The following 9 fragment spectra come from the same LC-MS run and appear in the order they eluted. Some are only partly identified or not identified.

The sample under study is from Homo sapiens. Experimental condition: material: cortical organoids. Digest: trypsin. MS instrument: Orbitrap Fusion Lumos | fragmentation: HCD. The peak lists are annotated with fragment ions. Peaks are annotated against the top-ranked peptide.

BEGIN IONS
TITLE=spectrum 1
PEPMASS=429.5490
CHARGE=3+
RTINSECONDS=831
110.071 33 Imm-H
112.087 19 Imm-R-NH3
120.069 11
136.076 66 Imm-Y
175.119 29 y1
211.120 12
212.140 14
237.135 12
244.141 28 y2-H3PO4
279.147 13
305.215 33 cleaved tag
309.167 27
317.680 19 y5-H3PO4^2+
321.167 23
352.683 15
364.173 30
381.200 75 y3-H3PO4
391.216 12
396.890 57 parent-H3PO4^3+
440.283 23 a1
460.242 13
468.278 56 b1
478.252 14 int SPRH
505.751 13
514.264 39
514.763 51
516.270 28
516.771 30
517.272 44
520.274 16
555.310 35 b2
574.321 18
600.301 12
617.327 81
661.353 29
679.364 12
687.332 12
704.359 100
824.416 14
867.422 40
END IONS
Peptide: [+304.2071]-YSPRHS[+79.9663]R
ID confidence: fairly high, 95%
Other possibilities: -
Explained intensity: 40% | Cleavages seen: 3 of 6 | Source protein: Serine/arginine-rich splicing factor 1 (SRSF1, Q07955) | Order taken from the database: P3-S6

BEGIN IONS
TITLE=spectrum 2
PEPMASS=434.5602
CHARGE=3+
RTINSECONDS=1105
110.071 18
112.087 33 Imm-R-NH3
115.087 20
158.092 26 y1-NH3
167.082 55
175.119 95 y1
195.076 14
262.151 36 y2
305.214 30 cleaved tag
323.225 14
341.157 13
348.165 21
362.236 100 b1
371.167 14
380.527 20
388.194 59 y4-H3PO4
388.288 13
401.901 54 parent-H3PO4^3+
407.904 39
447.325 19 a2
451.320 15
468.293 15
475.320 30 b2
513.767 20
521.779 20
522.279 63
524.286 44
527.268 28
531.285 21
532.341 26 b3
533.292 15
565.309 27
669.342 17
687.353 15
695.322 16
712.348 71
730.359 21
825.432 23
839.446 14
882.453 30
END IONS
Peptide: [+304.2071]-GLGQRGS[+79.9663]SR
ID confidence: fairly high, 95%
Other possibilities: [+304.2071]-GLGQRGSS[+79.9663]R (very low, 5%)
The peaks do not settle the modification site.
Explained intensity: 42% | Cleavages seen: 5 of 8 | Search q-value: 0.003 | Source protein: Insulin-like growth factor 2 mRNA-binding protein 3 (IGF2BP3, O00425) | Order taken from the database: Q4-S7

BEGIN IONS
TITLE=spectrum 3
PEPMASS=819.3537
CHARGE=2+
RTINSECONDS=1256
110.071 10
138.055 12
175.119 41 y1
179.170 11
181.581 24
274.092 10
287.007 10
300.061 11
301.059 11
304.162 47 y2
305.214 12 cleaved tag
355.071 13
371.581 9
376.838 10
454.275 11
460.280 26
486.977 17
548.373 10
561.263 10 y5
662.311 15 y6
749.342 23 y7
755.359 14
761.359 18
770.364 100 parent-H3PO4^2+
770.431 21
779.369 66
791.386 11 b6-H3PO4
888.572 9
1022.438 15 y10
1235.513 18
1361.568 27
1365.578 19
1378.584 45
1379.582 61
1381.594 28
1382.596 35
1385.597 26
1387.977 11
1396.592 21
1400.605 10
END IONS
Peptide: [+304.2071]-SGS[+79.9663]GSESTGAEER
ID confidence: medium, 75%
Other possibilities: [+304.2071]-S[+79.9663]GSGSESTGAEER (very low, 25%)
The peaks do not settle the modification site.
Source protein: E3 ubiquitin-protein ligase TRIP12 (TRIP12, Q14669)

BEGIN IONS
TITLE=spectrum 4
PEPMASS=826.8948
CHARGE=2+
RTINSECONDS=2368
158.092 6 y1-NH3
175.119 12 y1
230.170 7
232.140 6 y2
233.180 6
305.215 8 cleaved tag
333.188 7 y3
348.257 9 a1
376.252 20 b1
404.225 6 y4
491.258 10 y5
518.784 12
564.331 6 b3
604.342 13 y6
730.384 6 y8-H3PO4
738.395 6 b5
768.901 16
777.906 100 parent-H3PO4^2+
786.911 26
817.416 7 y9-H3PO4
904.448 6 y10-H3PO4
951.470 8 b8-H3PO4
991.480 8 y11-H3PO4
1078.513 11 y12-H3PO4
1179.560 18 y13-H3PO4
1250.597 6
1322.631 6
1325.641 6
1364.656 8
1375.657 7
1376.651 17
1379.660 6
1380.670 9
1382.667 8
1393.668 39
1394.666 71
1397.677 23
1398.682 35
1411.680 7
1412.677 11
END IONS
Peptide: [+304.2071]-ATSSSSGS[+79.9663]LSATGR
ID confidence: fairly high, 90%
Other possibilities: [+304.2071]-ATSSSS[+79.9663]GSLSATGR (very low, 10%)
The peaks do not settle the modification site.
Explained intensity: 46% | Cleavages seen: 9 of 13 | Source protein: Lamin-B2 (LMNB2, Q03252) | Order taken from the database: T2-S3, S6-S8

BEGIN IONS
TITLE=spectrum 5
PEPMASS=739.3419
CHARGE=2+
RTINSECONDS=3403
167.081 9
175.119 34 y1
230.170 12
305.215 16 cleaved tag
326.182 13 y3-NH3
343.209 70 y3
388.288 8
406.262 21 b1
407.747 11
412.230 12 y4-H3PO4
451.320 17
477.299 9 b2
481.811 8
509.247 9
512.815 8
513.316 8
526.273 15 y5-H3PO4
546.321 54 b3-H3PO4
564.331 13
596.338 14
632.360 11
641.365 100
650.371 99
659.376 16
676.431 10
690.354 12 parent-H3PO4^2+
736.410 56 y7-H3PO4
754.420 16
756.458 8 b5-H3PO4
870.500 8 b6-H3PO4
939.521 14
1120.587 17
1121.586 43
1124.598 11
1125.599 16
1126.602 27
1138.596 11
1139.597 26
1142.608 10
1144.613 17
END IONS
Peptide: [+304.2071]-TAS[+79.9663]PINS[+79.9663]PAR
ID confidence: high, 99%
Other possibilities: -
Explained intensity: 37% | Cleavages seen: 4 of 9 | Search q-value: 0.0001 | Source protein: Fibronectin type III and SPRY domain-containing protein 1 (FSD1, Q9BTV5) | Order taken from the database: S3-S7, P8-A9

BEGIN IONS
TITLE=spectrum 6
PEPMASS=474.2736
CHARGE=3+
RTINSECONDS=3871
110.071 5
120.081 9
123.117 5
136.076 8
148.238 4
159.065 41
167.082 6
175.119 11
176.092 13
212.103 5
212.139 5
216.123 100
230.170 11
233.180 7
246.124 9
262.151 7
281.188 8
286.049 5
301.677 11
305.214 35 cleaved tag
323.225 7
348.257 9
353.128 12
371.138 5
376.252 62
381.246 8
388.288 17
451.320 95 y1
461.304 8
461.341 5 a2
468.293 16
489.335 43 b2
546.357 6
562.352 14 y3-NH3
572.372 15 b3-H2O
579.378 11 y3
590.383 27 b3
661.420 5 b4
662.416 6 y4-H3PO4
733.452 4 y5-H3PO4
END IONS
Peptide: [+304.2071]-LATAT[+79.9663]GAK[+304.2071]
ID confidence: fairly high, 95%
Other possibilities: -
Explained intensity: 38% | Cleavages seen: 5 of 7 | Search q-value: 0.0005 | Source protein: WD repeat-containing protein 11 (WDR11, Q9BZH6) | Order taken from the database: L1-A2, G6-A7

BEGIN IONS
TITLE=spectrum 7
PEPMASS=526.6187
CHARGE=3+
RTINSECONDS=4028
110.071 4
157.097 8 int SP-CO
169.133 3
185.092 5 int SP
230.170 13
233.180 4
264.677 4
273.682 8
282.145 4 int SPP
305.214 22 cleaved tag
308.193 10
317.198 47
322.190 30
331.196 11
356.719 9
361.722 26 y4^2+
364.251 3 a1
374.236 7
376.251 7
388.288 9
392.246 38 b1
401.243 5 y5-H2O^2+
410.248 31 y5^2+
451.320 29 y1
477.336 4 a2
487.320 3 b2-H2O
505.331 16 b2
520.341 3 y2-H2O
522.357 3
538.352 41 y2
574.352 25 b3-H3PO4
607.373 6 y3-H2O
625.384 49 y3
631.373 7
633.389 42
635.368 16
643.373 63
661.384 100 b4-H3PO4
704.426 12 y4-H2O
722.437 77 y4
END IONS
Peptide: [+304.2071]-SLS[+79.9663]SPPSSK[+304.2071]
ID confidence: medium, 65%
Other possibilities: [+304.2071]-SLSS[+79.9663]PPSSK[+304.2071] (very low, 35%)
The peaks do not settle the modification site.
Source protein: Nuclear factor 1 B-type (NFIB, O00712)

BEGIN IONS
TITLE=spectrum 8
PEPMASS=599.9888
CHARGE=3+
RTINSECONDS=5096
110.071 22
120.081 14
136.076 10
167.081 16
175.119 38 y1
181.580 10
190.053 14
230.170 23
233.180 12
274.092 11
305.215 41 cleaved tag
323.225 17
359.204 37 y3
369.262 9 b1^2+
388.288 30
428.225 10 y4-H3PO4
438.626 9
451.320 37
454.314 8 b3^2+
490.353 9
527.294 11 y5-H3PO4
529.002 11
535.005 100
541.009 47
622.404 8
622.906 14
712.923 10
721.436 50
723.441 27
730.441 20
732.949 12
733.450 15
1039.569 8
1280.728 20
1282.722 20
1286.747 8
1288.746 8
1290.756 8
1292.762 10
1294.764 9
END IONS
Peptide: [+304.2071]-K[+304.2071]LGVS[+79.9663]VS[+79.9663]PSR
ID confidence: fairly high, 90%
Other possibilities: -
Explained intensity: 19% | Cleavages seen: 4 of 9 | Source protein: Zinc finger CCCH domain-containing protein 18 (ZC3H18, Q86VM9) | Order taken from the database: L2-G3, V4-S7, P8-S9

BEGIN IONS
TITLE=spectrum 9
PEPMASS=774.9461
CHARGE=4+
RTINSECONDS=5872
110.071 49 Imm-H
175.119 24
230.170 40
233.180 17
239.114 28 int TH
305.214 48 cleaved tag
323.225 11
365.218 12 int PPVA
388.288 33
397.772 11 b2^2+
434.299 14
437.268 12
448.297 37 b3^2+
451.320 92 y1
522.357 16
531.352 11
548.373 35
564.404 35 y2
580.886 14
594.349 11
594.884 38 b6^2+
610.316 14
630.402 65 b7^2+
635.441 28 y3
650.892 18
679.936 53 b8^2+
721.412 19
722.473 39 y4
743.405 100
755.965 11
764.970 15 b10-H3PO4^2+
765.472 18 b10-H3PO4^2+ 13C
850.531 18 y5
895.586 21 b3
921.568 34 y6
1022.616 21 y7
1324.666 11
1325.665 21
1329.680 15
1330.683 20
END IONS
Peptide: [+304.2071]-GK[+304.2071]TPPVAVTS[+79.9663]PITHTAQSALK[+304.2071]
ID confidence: fairly high, 85%
Other possibilities: [+304.2071]-GK[+304.2071]TPPVAVT[+79.9663]SPITHTAQSALK[+304.2071] (very low, 10%)
The peaks do not settle the modification site.
Explained intensity: 59% | Cleavages seen: 12 of 20 | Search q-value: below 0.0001 | Source protein: Neuron navigator 1 (NAV1, Q8NEY1) | Order taken from the database: G1-K2, P4-V6, T9-H14